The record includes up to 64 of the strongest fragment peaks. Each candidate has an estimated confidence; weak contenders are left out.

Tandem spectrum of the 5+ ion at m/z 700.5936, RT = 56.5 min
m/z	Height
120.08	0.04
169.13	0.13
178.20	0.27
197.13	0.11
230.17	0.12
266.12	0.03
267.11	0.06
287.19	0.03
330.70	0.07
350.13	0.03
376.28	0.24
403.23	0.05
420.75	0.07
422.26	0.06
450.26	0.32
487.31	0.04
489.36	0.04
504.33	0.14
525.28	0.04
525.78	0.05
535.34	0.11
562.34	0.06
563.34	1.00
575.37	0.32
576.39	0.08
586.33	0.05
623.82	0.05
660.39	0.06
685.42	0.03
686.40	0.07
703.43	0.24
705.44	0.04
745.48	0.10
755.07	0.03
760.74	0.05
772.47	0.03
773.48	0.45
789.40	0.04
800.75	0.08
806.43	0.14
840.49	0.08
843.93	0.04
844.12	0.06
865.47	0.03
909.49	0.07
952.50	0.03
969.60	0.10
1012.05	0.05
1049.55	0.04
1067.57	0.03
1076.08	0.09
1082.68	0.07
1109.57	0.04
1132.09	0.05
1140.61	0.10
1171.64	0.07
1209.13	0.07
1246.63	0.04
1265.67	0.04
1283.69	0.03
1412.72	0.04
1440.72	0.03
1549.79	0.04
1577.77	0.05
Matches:
#1 [+229.1629]-GYIPIPVIHEQNITRPAAQPSFHQAQK[+229.1629] [0.99]
Chemical formula: C154[13C]8H254N42[15N]2O42 | Precursor error: +0.4 ppm | Intensity explained: 78% | Bond coverage: 16 of 26 | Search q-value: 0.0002 | Protein: BAG family molecular chaperone regulator 3 (Bag3, Q9JLV1) | Protein's organism: Mus musculus | Precursor neutral mass: 3497.932 Da
Interpreted peaks: 563.34 = b3 | 773.48 = b5 | 450.26 = b2 | 575.37 = y3 | 376.28 = y1 | 703.43 = y4 | 806.43 = y19+++ | 504.33 = y2 | 169.13 = int. PV-CO | 230.17 = whole tag | 197.13 = int. PV | 535.34 = a3 | 745.48 = a5 | 1140.61 = y18++ | 969.60 = b7 | 1076.08 = y17++ | 840.49 = y5 | 1171.64 = y8 | 686.40 = y4-NH3 | 1082.68 = b8 | 420.75 = y5++ | 1209.13 = y19++ | 909.49 = y22+++ | 267.11 = int. HE | 844.12 = y20+++ | 660.39 = b4 | 422.26 = a2 | 586.33 = y8++ | 1012.05 = y16++ | 760.74 = y18+++ | 1132.09 = y18-NH3++ | 1265.67 = y20++ | 487.31 = y2-NH3 | 120.08 = immonium F | 266.12 = int. HQ | 685.42 = y4-H2O | 1067.57 = y17-NH3++ | 287.19 = b1

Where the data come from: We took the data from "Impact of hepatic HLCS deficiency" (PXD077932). Taxonomy: Mus musculus. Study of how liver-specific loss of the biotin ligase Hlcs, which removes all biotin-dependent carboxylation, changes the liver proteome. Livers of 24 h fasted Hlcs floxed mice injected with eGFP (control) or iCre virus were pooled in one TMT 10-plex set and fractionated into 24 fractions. Enzymatic digestion was performed using trypsin. MS/MS on Orbitrap Fusion Lumos, fragmentation by HCD.